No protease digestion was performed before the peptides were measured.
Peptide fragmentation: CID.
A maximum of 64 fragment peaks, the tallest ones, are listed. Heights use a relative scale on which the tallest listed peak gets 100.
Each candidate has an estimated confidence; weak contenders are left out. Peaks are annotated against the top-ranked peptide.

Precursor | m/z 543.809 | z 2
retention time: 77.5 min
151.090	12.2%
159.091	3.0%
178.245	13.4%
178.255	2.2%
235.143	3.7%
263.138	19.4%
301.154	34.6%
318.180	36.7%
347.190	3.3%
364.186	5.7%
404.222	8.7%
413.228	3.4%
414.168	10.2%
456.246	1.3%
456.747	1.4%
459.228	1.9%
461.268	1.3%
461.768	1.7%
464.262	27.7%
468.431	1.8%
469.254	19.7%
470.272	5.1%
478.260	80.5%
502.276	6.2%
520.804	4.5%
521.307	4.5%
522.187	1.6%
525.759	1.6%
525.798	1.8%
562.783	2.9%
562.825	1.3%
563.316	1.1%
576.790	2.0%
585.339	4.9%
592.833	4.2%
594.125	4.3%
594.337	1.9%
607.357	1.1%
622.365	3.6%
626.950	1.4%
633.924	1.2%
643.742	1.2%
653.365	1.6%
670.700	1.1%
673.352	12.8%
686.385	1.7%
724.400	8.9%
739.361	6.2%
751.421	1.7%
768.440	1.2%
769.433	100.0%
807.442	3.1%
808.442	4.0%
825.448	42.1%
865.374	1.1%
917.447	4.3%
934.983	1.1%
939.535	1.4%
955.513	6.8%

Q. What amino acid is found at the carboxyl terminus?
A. Leucine or isoleucine [L/I].

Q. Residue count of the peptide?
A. Peptide length = 9 residues.

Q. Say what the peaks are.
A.
769.433	b7
478.260	b8²⁺
318.180	y2
469.254	b8-H2O²⁺
955.513	b8
502.276	b4
470.272	y8²⁺
585.339	y5
622.365	internal PRTPGI
159.091	W immonium
686.385	y6
751.421	b7-H2O
939.535	y8
461.268	y8-H2O²⁺

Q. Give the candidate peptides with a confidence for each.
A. FPRTPGIWL
Estimated confidence: 99%